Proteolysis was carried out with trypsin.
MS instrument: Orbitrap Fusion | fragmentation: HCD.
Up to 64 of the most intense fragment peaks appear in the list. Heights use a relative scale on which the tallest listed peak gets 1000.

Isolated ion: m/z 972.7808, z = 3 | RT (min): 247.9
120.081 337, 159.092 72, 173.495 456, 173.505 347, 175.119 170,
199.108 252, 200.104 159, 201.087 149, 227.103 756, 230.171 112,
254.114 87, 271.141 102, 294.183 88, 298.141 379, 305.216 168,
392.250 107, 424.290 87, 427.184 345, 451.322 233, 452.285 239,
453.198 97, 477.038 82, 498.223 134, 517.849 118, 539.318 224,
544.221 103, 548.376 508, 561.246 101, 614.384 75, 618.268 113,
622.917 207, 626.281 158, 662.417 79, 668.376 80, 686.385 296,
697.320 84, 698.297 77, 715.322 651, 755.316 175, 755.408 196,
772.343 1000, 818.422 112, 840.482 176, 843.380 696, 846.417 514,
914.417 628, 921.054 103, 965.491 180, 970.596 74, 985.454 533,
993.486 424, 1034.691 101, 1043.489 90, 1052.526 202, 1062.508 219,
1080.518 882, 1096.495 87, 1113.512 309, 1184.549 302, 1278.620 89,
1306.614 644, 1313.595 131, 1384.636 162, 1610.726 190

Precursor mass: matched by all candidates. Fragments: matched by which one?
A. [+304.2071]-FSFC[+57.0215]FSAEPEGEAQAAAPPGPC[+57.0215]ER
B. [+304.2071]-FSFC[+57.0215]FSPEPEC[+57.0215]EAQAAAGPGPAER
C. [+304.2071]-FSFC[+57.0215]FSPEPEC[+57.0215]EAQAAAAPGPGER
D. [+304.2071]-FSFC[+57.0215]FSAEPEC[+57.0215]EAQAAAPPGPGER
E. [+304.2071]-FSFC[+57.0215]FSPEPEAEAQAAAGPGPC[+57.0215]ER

Best fit: E
Count the b and y ions that match: 10 for A, 10 for B, 10 for C, 7 for D and 20 for E.

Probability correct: 99%
Peaks accounted for: 772.343 y7 | 1080.518 b6 | 227.103 int. PE | 843.380 y8 | 715.322 y6 | 1306.614 b8 | 914.417 y9 | 985.454 y10 | 846.417 b4 | 993.486 b5 | 298.141 int. PEA | 427.184 int. EPEA | 120.081 immonium F | 1113.512 y11 | 1184.549 y12 | 686.385 b3 | 199.108 int. PE-CO | 452.285 b1 | 539.318 b2 | 1062.508 b6-H2O | 1052.526 a6 | 1610.726 y16 | 965.491 a5 | 755.316 y7-NH3 | 175.119 y1 | 305.216 whole tag | 1384.636 y14 | 200.104 int. AQ | 626.281 int. PEAEAQ | 201.087 int. EA | 498.223 int. PEAEA | 1313.595 y13 | 618.268 y5 | 818.422 a4 | 544.221 y4-NH3 | 271.141 int. AQA | 561.246 y4 | 453.198 int. PEPE | 1278.620 a8 | 1096.495 y11-NH3 | 424.290 a1 | 668.376 b3-H2O | 698.297 y6-NH3